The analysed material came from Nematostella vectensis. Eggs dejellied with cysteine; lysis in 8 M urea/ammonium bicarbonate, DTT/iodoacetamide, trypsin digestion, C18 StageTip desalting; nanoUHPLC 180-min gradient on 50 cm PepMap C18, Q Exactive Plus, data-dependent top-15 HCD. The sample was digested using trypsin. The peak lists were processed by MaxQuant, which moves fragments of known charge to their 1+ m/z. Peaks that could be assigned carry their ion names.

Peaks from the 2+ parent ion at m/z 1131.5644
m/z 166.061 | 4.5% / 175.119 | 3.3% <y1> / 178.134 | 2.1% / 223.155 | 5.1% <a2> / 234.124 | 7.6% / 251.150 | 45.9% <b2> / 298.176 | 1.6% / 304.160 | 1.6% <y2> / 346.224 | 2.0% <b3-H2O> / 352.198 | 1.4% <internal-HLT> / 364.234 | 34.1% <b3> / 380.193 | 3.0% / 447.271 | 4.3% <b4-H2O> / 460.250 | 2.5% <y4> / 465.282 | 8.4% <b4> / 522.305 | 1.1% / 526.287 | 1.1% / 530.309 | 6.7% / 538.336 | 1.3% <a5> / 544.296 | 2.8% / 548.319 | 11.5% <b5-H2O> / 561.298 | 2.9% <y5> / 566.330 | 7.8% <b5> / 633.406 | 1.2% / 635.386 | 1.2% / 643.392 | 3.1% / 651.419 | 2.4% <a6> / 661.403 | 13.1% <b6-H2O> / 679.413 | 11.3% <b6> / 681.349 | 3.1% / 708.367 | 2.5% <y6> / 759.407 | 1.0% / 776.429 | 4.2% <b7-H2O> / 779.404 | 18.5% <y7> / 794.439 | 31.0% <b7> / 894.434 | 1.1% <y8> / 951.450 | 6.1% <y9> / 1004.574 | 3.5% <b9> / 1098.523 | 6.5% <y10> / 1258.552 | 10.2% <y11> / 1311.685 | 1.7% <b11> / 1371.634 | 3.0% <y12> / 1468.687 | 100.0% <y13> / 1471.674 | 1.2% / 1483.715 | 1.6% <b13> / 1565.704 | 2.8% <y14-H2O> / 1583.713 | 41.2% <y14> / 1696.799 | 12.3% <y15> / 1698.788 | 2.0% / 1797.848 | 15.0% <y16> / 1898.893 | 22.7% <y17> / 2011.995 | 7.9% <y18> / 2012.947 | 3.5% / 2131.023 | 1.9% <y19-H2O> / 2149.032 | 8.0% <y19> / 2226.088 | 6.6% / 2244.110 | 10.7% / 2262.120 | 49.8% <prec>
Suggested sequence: LHLTTIDPIC(cam)FGDAFTGVER
Posterior probability: 0.99
Chemical formula: C101H156N26O31S
Monoisotopic mass: 2261.1151 Da
Intensity explained: 89%
Backbone bonds with an ion: 18 of 19
Protein match: Vitellogenin (NEMVEDRAFT_v1g205229, A7S177)
Species: Nematostella vectensis